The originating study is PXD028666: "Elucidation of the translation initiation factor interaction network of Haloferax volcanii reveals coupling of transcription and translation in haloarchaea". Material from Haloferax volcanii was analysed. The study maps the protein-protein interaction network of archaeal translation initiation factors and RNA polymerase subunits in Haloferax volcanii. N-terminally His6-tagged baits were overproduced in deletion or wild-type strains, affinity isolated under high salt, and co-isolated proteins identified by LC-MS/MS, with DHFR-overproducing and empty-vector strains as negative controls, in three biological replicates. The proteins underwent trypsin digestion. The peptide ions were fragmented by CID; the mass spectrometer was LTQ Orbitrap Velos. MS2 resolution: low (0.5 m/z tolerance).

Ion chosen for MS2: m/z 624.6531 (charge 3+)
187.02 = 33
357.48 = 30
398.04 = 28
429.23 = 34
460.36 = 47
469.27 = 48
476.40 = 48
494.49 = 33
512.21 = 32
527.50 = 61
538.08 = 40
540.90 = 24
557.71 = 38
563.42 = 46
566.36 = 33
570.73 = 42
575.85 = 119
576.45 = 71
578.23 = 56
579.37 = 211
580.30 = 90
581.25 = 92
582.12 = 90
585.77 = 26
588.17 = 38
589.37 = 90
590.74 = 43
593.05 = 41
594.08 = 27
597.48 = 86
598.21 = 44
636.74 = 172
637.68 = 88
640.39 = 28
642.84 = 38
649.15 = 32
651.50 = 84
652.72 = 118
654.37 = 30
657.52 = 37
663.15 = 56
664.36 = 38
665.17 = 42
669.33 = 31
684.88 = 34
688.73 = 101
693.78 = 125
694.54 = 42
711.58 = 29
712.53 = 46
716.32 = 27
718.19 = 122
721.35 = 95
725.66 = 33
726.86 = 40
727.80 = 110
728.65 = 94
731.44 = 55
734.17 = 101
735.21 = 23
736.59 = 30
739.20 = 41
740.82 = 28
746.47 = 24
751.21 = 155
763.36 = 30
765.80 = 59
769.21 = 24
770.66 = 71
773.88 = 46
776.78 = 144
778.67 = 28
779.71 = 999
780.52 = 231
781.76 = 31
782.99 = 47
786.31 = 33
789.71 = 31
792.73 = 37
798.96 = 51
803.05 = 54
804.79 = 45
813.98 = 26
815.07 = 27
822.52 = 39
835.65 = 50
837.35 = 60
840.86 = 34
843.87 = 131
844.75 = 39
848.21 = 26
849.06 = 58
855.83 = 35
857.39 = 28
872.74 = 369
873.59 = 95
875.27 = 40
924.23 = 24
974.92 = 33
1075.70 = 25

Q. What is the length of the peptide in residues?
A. 18 residues in total.

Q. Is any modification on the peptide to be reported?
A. No, nothing to report.

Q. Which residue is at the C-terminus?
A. R, arginine.

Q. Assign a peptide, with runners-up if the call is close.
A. {"GAGEGDIDALIRDIATER": "99%"}

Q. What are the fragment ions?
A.
  589.37 y5
  579.37 y10^2
  636.74 y11^2 +D
  693.78 y12^2 +I
  751.21 y13^2 +D
  779.71 y14^2 +G
  843.87 y15^2 +E
  872.74 y16^2 +G
  786.31 b9
  575.85 b12-H2O^2

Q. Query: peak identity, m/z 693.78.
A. The m/z 693.78 peak is y12^2, meaning the last 12 residues (IDALIRDIATER), charge 2+.